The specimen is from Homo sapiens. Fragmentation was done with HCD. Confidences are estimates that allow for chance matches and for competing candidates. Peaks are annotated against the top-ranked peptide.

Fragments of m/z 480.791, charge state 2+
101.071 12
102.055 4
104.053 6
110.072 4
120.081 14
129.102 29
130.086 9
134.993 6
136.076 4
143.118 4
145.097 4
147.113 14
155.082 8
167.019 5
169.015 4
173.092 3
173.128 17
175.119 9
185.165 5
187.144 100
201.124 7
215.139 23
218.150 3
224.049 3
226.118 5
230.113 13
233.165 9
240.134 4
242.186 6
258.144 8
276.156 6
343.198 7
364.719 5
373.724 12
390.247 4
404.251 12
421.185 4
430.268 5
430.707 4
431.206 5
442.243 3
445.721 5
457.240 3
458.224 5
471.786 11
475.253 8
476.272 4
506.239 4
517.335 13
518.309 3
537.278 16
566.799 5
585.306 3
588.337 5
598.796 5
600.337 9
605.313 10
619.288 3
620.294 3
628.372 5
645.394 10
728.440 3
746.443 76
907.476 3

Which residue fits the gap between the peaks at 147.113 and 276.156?
Peak-to-peak difference 129.043; matches glutamate (E), residue mass 129.043.

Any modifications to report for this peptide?
No.

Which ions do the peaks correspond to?
147.113: y(1)
276.156: y(2)
404.251: y(3)
517.335: y(4)
645.394: y(5)
746.443: y(6)
373.724: y(6)(2+)
430.268: y(7)(2+)
215.139: b(2)
129.102: y(1)-H2O
130.086: y(1)-NH3
258.144: y(2)-H2O
628.372: y(5)-NH3
364.719: y(6)-H2O(2+)
187.144: a(2)
471.786: p-H2O(2+)
230.113: int TQ
242.186: int IK
343.198: int LTQ
101.071: imm(Q)
102.055: imm(E)

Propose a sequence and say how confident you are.
TLTQIKEK (prob. 99%)

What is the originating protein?
Deoxynucleotidyltransferase terminal-interacting protein 2 (DNTTIP2, Q5QJE6), residues 591 to 598.

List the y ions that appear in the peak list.
y1, y2, y3, y4, y5, y6 and y7.